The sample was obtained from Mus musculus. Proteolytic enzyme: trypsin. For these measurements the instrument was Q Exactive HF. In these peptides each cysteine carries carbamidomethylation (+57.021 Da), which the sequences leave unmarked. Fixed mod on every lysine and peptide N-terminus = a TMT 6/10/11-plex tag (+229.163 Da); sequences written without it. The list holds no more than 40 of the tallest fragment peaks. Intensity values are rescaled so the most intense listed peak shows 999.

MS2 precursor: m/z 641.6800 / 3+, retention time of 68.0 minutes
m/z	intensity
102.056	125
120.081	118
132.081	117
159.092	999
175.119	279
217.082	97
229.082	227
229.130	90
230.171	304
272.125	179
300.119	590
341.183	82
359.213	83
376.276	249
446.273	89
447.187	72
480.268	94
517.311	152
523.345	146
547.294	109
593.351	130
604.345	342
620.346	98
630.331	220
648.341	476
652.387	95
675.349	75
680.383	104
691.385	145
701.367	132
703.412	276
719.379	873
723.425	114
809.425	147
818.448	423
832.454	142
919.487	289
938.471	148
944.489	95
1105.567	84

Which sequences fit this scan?
#1 ETSTAVWSEVSATVAR, probability 0.90

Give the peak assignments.
102.056 E immonium, 159.092 W immonium, 175.119 y1, 217.082 internal-SE, 229.130 y2-NH3, 230.171 whole tag, 359.213 b1, 446.273 y4, 517.311 y5, 547.294 b3, 604.345 y6, 620.346 a4, 630.331 b4-H2O, 648.341 b4, 691.385 a5, 701.367 b5-H2O, 703.412 y7, 719.379 b5, 818.448 b6, 832.454 y8, 919.487 y9, 1105.567 y10
Probable co-eluting peptide: SYLSEEM(+15.99)IAEFK, charge 3, m/z 641.01; its peaks: 376.276 y1, 480.268 b2, 523.345 y2, 593.351 b3, 652.387 y3, 680.383 b4, 723.425 y4, 809.425 b5, 938.471 b6